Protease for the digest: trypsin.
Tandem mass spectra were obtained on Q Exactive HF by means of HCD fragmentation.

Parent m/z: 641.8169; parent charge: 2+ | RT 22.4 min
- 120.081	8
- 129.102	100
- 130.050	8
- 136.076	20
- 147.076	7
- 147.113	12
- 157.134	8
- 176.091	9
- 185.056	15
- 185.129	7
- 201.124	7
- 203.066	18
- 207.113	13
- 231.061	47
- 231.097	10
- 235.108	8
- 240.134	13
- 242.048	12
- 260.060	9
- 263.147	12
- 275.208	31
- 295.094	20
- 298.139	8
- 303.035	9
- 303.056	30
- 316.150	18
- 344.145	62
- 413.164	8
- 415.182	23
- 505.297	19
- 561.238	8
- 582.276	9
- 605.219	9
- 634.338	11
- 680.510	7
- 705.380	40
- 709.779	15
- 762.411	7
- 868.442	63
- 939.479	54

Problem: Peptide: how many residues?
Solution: 11 residues in total.

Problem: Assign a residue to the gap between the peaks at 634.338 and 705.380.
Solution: Between the peaks lies a gap of 71.042, matching alanine (A), for which the residue mass is 71.037.

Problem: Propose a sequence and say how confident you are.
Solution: DDLAYAETEKK
Conf.: confident, 99%

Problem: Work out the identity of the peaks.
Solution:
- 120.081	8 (?)
- 129.102	100 (y1-H2O+)
- 130.050	8 (?)
- 136.076	20 (imm Y)
- 147.076	7 (?)
- 147.113	12 (y1+)
- 157.134	8 (int(LA-CO))
- 176.091	9 (?)
- 185.056	15 (?)
- 185.129	7 (int(LA))
- 201.124	7 (?)
- 203.066	18 (a2+)
- 207.113	13 (int(AY-CO))
- 231.061	47 (b2+)
- 231.097	10 (int(ET))
- 235.108	8 (int(AY))
- 240.134	13 (?)
- 242.048	12 (?)
- 260.060	9 (?)
- 263.147	12 (?)
- 275.208	31 (y2+)
- 295.094	20 (?)
- 298.139	8 (?)
- 303.035	9 (?)
- 303.056	30 (?)
- 316.150	18 (a3+)
- 344.145	62 (b3+)
- 413.164	8 (?)
- 415.182	23 (b4+)
- 505.297	19 (y4+)
- 561.238	8 (?)
- 582.276	9 (?)
- 605.219	9 (?)
- 634.338	11 (y5+)
- 680.510	7 (?)
- 705.380	40 (y6+)
- 709.779	15 (?)
- 762.411	7 (?)
- 868.442	63 (y7+)
- 939.479	54 (y8+)